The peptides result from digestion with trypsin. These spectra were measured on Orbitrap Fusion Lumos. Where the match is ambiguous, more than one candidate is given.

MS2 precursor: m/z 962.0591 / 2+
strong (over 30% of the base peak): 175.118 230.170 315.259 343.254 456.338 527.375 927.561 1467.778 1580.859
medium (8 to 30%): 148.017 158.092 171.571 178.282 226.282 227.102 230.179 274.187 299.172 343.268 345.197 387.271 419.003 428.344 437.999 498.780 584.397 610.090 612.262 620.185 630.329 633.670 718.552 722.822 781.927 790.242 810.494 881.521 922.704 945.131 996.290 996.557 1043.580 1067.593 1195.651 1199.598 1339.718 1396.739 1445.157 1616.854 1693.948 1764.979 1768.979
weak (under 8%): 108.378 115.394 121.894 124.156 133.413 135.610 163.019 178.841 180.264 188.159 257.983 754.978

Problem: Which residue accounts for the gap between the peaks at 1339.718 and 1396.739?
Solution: Peak-to-peak difference 57.021; matches glycine (G), residue mass 57.021.

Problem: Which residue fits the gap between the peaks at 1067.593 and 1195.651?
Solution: The interval measures 128.058 and matches glutamine (Q), residue mass 128.059.

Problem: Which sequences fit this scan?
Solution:
- (+229.16)-LIAGPEADAQVIELVR (confidence 99%)

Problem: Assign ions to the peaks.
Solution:
175.118	y1
274.187	y2
387.271	y3
927.561	y8
1339.718	y12
1396.739	y13
1467.778	y14
1580.859	y15
343.254	b1
456.338	b2
527.375	b3
584.397	b4
810.494	b6
881.521	b7
996.557	b8
1067.593	b9
1195.651	b10
158.092	y1-NH3
781.927	y15-H2O++
315.259	a1
428.344	a2
227.102	internal-PE
299.172	internal-AQV
612.262	internal-PEADAQ
230.170	whole tag

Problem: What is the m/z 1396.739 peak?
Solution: You are looking at y13 at m/z 1396.739, which corresponds to the last 13 residues (GPEADAQVIELVR), charge 1+.

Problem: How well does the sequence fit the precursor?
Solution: Calc. m/z 962.0593, error -0.2 ppm.

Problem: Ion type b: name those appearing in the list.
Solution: b1, b2, b3, b4, b6, b7, b8, b9 and b10.